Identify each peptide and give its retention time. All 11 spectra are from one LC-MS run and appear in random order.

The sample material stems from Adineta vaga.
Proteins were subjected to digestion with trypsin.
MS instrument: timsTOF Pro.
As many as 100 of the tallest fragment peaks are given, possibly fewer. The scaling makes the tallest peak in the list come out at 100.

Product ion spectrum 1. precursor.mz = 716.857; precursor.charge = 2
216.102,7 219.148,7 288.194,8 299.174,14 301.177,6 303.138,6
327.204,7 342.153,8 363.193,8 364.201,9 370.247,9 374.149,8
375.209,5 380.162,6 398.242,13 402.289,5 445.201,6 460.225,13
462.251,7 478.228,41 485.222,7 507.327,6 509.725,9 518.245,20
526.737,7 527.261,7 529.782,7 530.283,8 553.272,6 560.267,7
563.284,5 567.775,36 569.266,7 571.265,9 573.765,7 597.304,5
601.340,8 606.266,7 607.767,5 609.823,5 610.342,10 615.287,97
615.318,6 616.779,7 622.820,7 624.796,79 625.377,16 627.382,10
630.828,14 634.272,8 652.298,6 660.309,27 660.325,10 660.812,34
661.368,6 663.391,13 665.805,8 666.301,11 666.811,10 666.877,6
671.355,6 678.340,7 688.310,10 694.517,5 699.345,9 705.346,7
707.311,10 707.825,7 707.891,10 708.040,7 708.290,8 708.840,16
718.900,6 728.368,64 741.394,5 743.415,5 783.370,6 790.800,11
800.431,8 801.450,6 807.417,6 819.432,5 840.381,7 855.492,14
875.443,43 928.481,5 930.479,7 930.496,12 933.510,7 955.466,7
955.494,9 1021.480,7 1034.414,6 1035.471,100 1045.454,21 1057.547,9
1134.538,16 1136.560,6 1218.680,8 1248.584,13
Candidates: {"IANVC[Carbamidomethyl]FLHDTSR": 0.99}
Peak identities:
  1035.471 y8
  615.287 y5
  624.796 y10 2+
  728.368 y6
  875.443 y7
  478.228 y4
  567.775 y9 2+
  660.812 y11 2+ isotope
  660.309 y11 2+
  518.245 y8 2+
  1134.538 y9
  299.174 b3
  1248.584 y10
  398.242 b4
  460.225 y4-H2O
  688.310 b6-NH3
  370.247 a4
  955.494 b8
  509.725 y8-NH3 2+
  363.193 y3
  374.149 int. NVC[Carbamidomethyl]
  800.431 b7-H2O
  705.346 b6
Eluted at 35.8 min

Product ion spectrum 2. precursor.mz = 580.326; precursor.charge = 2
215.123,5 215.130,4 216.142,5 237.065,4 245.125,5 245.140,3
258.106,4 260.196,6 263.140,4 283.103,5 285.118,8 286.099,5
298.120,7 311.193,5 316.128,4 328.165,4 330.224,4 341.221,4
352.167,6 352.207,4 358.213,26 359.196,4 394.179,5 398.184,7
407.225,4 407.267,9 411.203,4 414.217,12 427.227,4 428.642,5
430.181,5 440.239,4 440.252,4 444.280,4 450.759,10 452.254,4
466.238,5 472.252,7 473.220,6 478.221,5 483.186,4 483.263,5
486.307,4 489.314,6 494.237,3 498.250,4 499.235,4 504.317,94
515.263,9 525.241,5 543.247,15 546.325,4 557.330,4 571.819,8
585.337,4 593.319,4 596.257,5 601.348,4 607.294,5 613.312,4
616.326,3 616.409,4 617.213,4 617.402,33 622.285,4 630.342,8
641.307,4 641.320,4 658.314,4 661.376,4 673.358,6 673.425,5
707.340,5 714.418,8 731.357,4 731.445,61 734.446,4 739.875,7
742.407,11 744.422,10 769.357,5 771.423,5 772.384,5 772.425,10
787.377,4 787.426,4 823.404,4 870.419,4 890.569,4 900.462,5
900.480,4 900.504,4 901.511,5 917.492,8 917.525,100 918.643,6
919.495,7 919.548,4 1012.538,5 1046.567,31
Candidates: {"IEWNLPFLK": 0.99}
Peak identities:
  917.525 y7
  504.317 y4
  731.445 y6
  617.402 y5
  1046.567 y8
  358.213 int. LPF
  407.267 y3
  714.418 y6-NH3
  571.819 precursor-NH3 2+
  298.120 int. EW-H2O
  472.252 int. NLPF
  260.196 y2
  525.241 b4-H2O
  900.462 b7
  316.128 int. EW
  411.203 b3-H2O
  486.307 y4-H2O
  900.504 y7-NH3
Eluted at 84.0 min

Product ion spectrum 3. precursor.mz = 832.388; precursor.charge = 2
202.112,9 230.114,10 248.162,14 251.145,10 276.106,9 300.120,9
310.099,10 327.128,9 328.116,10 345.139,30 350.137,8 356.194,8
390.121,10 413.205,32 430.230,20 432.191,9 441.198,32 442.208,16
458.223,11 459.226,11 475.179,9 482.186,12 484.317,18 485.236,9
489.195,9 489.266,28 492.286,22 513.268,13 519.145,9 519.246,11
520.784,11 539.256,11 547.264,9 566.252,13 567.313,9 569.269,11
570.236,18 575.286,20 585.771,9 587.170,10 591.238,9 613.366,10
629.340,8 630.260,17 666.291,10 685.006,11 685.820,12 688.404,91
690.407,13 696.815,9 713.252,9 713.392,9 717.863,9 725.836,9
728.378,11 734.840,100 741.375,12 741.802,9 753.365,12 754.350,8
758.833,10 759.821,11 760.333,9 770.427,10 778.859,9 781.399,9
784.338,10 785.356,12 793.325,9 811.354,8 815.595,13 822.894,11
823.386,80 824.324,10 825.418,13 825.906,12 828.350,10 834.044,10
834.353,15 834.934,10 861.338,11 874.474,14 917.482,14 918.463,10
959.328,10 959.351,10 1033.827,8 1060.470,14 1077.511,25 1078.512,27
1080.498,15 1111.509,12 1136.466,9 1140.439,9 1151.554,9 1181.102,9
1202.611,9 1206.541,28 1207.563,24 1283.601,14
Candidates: {"QTDIEC[Carbamidomethyl]NDPVLMTK": 0.99}
Peak identities:
  688.404 y6
  823.386 precursor-H2O 2+
  441.198 b4-NH3
  345.139 b3
  1206.541 y10
  1078.512 y9 isotope
  1077.511 y9
  492.286 y4
  430.230 a4
  570.236 b5-NH3
  248.162 y2
  917.482 y8
  1060.470 y9-NH3
  539.256 y9 2+
  861.338 b7
  458.223 b4
  959.351 b8-NH3
  230.114 b2
  328.116 b3-NH3
  327.128 b3-H2O
Eluted at 45.5 min

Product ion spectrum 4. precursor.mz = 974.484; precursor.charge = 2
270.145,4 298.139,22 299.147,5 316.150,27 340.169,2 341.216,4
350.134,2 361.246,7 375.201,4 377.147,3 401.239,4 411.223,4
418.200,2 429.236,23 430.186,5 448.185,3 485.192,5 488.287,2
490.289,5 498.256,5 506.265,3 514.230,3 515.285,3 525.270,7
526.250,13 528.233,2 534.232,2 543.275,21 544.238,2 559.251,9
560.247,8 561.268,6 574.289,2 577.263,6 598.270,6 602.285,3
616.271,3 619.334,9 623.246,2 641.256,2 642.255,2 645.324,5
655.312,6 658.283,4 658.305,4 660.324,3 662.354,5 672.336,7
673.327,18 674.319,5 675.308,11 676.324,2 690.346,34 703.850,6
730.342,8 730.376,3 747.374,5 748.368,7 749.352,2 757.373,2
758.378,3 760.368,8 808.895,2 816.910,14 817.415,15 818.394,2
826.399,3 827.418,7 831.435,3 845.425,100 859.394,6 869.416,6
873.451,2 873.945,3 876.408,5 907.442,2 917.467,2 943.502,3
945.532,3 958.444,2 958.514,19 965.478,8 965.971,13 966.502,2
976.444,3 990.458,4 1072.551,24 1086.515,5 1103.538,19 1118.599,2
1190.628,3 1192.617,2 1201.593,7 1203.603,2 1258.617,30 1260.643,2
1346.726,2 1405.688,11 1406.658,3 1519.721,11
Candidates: {"DSIINFGENLPEEEITK": 0.99}
Peak identities:
  845.425 y7
  690.346 b6
  1258.617 y11
  316.150 b3
  1072.551 y9
  429.236 b4
  298.139 b3-H2O
  543.275 b5
  958.514 y8
  1103.538 b10
  673.327 b6-NH3
  817.415 y14 2+ isotope
  816.910 y14 2+
  526.250 b5-NH3
  965.971 precursor-NH3 2+
  1405.688 y12
  1519.721 y13
  619.334 y5
  965.478 precursor-H2O 2+
  760.368 y13 2+
  730.342 b7-NH3
  1201.593 y10
  361.246 y3
  748.368 y6
  827.418 y7-H2O
  525.270 b5-H2O
  672.336 b6-H2O
  598.270 int. PEEEI
  859.394 b8-NH3
  876.408 b8
  1086.515 b10-NH3
  485.192 int. PEEE
  662.354 a6
  747.374 b7
  490.289 y4
  375.201 int. INF
  411.223 b4-H2O
  401.239 a4
  341.216 int. IIN
  990.458 b9
  515.285 a5
  448.185 int. NFGE
  873.945 y15 2+ isotope
  873.451 y15 2+
  488.287 int. IINF
Eluted at 78.3 min

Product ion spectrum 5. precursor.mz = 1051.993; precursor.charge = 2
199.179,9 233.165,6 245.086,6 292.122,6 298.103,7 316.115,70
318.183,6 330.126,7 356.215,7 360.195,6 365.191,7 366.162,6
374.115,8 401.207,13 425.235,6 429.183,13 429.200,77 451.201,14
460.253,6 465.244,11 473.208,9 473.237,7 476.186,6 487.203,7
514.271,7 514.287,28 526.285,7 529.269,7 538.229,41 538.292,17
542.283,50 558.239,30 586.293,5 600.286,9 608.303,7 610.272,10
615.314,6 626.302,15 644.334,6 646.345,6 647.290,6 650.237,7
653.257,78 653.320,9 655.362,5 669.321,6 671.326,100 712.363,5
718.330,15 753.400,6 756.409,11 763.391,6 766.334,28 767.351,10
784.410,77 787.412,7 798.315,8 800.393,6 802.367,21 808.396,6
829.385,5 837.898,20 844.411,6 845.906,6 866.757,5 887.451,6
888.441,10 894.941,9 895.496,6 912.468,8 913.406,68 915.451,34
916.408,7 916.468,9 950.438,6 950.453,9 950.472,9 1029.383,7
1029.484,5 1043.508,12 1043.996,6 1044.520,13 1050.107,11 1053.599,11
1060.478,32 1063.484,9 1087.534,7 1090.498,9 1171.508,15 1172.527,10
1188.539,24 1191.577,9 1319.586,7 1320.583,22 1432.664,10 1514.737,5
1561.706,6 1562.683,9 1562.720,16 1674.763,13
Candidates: {"DEALIELMQFFLDSSGC[Carbamidomethyl]K": 0.99}
Peak identities:
  671.326 b6
  653.257 y6
  429.200 b4
  784.410 b7
  316.115 b3
  913.406 y8
  542.283 b5
  538.229 y5
  915.451 b8
  1060.478 y9
  514.287 a5
  1188.539 y10
  837.898 y14 2+
  1171.508 y10-NH3
  451.201 y4
  401.207 a4
  1044.520 b9 isotope
  1043.508 b9
  1432.664 y12
  653.320 b6-H2O
  1319.586 y11
  298.103 b3-H2O
  1561.706 y13
  887.451 a8
  829.385 y14-NH3 2+
Eluted at 102.6 min

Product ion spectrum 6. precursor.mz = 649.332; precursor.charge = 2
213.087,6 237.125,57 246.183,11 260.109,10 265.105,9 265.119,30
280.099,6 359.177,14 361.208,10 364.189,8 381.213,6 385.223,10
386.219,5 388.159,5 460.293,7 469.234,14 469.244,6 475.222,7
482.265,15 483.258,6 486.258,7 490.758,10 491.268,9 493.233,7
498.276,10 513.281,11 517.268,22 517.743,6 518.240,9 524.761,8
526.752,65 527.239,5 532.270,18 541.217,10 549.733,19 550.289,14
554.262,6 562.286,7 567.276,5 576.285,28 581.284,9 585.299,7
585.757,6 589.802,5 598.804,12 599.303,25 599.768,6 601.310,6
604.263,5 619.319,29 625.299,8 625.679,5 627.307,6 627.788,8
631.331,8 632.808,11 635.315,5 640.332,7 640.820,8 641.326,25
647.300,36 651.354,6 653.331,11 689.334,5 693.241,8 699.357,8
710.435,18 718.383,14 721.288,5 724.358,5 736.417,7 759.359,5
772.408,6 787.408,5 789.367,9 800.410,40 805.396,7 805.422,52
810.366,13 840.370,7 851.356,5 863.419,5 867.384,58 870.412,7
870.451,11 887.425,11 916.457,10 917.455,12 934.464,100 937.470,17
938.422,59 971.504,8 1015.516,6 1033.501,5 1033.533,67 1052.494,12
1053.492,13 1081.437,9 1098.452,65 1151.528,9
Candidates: {"TYVESVHTAYK": 0.90}
Peak identities:
  934.464 y8
  1033.533 y9
  237.125 a2
  805.422 y7
  265.119 b2
  619.319 y5
  517.268 y9 2+
  482.265 y4
  718.383 y6
  598.804 y10 2+
  917.455 b8
  916.457 y8-H2O
  1151.528 b10
  640.820 precursor-NH3 2+
  364.189 b3
  493.233 b4
  475.222 b4-H2O
  640.332 precursor-H2O 2+
  601.310 y5-H2O
  381.213 y3
  1015.516 y9-H2O
  787.408 y7-H2O
  567.276 b10-H2O 2+
  589.802 y10-H2O 2+
Looks chimeric with: VVC[Carbamidomethyl]AGYDNGDVK [z=2] - y2 246.183, b3 359.177, y3 361.208, y5 532.270, y6 647.300, y7 810.366, y8 867.384, y9 938.422, y10 1098.452
Eluted at 19.9 min

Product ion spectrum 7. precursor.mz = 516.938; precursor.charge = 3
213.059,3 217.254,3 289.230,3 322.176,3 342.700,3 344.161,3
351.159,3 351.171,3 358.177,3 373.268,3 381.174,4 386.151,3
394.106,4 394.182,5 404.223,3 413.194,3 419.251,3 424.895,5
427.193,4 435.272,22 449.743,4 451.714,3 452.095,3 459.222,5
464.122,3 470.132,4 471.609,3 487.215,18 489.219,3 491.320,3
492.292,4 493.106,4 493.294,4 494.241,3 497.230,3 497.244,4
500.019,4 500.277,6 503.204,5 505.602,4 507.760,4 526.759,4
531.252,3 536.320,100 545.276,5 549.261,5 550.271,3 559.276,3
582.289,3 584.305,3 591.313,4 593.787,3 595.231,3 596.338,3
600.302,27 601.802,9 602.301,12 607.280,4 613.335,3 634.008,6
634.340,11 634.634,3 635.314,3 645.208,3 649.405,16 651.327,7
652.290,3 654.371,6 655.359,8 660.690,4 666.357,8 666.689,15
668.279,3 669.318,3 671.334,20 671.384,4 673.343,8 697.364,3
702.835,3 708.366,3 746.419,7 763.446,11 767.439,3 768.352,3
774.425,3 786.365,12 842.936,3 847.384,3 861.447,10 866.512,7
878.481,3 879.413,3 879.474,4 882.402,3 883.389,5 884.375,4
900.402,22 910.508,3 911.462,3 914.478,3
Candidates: {"DGKGELADNITFIR": 0.99}
Peak identities:
  536.320 y4
  600.302 b6
  435.272 y3
  900.402 b9
  671.334 b7
  487.215 b5
  649.405 y5
  786.365 b8
  763.446 y6
  861.447 y7-NH3
  746.419 y6-NH3
  549.261 b11-NH3 2+
  459.222 a5
  883.389 b9-NH3
  582.289 b6-H2O
  768.352 b8-H2O
  358.177 b4
  882.402 b9-H2O
  878.481 y7
Eluted at 54.0 min

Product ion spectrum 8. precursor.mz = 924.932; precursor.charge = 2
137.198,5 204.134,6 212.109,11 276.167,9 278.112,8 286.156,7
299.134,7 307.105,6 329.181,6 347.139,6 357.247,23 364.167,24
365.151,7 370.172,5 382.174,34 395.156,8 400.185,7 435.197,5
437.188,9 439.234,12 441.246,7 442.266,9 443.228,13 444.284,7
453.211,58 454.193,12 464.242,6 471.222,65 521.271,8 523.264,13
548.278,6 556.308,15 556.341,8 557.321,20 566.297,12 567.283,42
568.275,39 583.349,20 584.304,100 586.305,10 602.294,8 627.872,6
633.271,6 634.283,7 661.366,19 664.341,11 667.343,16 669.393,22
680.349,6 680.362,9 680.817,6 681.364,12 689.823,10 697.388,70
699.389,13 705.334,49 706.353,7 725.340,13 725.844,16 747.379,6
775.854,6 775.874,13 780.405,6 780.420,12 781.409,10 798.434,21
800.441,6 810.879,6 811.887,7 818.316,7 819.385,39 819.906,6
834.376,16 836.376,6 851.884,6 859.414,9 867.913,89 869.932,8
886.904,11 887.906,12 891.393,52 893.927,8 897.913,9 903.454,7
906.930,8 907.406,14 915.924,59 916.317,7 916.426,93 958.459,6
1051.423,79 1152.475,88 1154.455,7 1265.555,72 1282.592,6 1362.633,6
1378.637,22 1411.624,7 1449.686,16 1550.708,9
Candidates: {"NPSTALLTC[Carbamidomethyl]GEHEYTR": 0.99}
Peak identities:
  584.304 b6
  916.426 precursor-NH3 2+
  867.913 y15 2+
  1152.475 y9
  1051.423 y8
  1265.555 y10
  697.388 b7
  471.222 b5
  915.924 precursor-H2O 2+
  453.211 b5-H2O
  891.393 y7
  705.334 y5
  567.283 b6-NH3
  568.275 y4
  819.385 y14 2+
  382.174 b4-H2O
  669.393 a7
  1378.637 y11
  798.434 b8
  583.349 int. PSTALL
  1449.686 y12
  834.376 y6
  725.844 y12 2+ isotope
  556.308 a6
  443.228 a5
  775.874 y13 2+
  725.340 y12 2+
  439.234 y3
  454.193 b5-NH3
  780.420 b8-H2O
  566.297 b6-H2O
  689.823 y11 2+
  781.409 b8-NH3
  276.167 y2
  1550.708 y13
  680.362 b7-NH3
  299.134 b3
  400.185 b4
  633.271 y10 2+
  810.879 y14-NH3 2+
  958.459 b9
  680.817 y11-H2O 2+
Eluted at 36.5 min

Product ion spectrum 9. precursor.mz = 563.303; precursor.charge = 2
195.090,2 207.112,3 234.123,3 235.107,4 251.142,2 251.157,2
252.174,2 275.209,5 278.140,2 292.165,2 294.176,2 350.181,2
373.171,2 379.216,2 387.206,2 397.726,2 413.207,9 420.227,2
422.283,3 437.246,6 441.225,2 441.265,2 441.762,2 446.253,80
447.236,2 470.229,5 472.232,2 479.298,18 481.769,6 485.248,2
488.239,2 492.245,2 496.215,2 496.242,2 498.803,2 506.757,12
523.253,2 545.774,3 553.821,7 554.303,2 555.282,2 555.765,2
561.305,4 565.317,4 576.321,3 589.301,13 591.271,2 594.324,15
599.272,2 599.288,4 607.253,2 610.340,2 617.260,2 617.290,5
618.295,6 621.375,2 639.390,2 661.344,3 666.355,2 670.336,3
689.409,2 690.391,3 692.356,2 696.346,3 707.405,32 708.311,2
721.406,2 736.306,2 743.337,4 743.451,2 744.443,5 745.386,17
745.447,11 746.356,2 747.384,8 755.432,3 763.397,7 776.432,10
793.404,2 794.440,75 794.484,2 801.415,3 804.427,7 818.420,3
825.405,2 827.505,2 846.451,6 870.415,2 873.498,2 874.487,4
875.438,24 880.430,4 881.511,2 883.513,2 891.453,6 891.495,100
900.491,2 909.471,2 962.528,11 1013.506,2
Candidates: {"YAPSLDGFKK": 0.99}
Peak identities:
  891.495 y8
  446.253 y8 2+
  794.440 y7
  707.405 y6
  479.298 y4
  594.324 y5
  962.528 y9
  776.432 y7-H2O
  413.207 int. PSLD
  481.769 y9 2+
  437.246 y8-H2O 2+
  275.209 y2
  617.290 int. PSLDGF
  235.107 b2
  690.391 y6-NH3
  422.283 y3
  576.321 y5-H2O
  207.112 a2
  373.171 int. SLDG
  554.303 precursor-H2O 2+
  689.409 y6-H2O
  397.726 y7 2+
Eluted at 30.0 min

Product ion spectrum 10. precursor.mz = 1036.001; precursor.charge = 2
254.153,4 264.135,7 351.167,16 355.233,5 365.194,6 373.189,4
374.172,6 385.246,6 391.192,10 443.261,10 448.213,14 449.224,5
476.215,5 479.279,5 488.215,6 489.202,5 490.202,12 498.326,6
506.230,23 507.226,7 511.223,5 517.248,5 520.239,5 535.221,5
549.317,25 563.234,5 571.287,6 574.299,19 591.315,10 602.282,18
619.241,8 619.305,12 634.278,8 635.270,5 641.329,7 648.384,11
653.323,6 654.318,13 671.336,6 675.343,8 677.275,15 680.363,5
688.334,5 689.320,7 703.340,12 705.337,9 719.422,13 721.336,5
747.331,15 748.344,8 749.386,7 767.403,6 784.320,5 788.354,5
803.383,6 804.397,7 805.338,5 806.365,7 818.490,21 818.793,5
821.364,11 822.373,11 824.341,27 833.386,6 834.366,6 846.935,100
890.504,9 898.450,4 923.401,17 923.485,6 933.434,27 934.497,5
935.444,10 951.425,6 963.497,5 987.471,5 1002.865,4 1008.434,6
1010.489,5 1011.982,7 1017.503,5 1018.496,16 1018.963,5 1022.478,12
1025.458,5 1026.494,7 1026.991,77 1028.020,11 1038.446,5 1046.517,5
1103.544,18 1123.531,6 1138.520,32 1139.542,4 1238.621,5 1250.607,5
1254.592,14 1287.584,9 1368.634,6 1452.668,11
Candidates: {"QYVDLSDFGITEEMQKPA": 0.90}
Peak identities:
  1026.991 precursor-H2O 2+
  1138.520 b10
  933.434 y8
  506.230 b4
  574.299 y5
  602.282 b5-NH3
  1103.544 y10
  619.305 b5
  703.340 y6
  822.373 b7 isotope
  1452.668 y13
  821.364 b7
  443.261 y4
  391.192 b3
  591.315 a5
  264.135 a2
  689.320 b6-NH3
  951.425 b8-NH3
  488.215 b4-H2O
  1008.434 b9-NH3
  374.172 b3-NH3
  1368.634 b12
  489.202 b4-NH3
  1025.458 b9
  688.334 b6-H2O
  1250.607 y11
  1046.517 y9
  373.189 b3-H2O
Looks chimeric with: LNHLAVAVPNLDEASSFFK [z=2] - b3 365.194, b5 549.317, b6 648.384, b7 719.422, b8 818.490, y11 1254.592
Eluted at 79.2 min

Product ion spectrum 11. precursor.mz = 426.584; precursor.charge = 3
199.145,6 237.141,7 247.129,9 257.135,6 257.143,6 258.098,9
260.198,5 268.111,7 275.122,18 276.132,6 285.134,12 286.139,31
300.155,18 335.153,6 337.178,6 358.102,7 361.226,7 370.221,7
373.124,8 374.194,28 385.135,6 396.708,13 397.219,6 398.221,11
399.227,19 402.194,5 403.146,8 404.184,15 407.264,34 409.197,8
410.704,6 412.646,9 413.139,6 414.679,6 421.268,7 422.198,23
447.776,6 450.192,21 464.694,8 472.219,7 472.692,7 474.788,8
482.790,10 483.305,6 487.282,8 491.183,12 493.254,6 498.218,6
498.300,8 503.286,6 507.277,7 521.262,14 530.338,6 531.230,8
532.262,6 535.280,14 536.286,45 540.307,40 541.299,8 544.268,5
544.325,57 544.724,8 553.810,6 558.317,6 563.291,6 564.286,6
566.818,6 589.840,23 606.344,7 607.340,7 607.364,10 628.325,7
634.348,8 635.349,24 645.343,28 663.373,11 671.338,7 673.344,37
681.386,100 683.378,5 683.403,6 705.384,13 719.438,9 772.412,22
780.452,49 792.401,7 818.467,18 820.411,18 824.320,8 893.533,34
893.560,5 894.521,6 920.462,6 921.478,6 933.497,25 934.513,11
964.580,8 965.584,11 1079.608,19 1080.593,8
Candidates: {"VVDALVHHFIK": 0.99}
Peak identities:
  681.386 y5
  544.325 y4
  780.452 y6
  540.307 y9 2+
  407.264 y3
  893.533 y7
  286.139 int. VDA
  374.194 int. VHH
  589.840 y10 2+
  422.198 int. HHF
  1079.608 y9
  399.227 int. VDAL
  300.155 int. DAL
  535.280 int. HHFI
  521.262 int. VHHF
  398.221 int. HFI
  482.790 y8 2+
  964.580 y8
  487.282 int. LVHH
  498.300 b5
  199.145 b2
  260.198 y2
Eluted at 42.7 min